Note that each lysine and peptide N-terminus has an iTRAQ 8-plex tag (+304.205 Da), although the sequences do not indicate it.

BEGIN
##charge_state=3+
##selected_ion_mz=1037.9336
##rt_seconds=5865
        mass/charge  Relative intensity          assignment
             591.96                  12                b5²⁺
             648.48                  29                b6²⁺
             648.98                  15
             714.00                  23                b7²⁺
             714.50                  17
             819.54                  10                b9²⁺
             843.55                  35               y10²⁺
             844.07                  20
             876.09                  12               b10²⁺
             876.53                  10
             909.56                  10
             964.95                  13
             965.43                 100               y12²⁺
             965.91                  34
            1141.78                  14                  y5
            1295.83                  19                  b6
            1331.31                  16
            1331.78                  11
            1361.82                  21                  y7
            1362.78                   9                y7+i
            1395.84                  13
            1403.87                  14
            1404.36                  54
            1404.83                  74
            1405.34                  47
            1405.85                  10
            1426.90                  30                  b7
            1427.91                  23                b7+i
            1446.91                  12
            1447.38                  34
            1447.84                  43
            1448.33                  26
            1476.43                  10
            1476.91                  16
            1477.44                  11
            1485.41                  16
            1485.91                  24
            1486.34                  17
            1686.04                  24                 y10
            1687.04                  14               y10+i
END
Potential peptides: {"FKGQILMPNIGYGSNKK": "strong, 90%"}
Modified residues: only the fixed ones; Chemical formula: C114[13C]28H235N35[15N]4O35S; Theoretical neutral mass: 3110.8349 Da; Cleavages seen: 6 of 16; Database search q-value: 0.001; Neutral mass: 3110.779 Da; Stretches of unproven order: F1-I5, P8-N9, G11-Y12, G13-K17

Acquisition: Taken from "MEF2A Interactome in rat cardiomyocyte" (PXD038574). Material from Rattus norvegicus was analysed. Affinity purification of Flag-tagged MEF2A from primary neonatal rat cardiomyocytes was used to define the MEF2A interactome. Experimental condition: strain: Sprague Dawley; material: primary neonatal cardiomyocytes; treatment: anti-Flag immunoprecipitation; medium: DMEM/F12 with 10% fetal bovine serum; mixed conditions: 3 Flag-MEF2A transfected and 3 non-transfected control IPs. Digestion: trypsin. Instrument: Orbitrap Fusion, CID. Fragment tolerance: 0.5 m/z.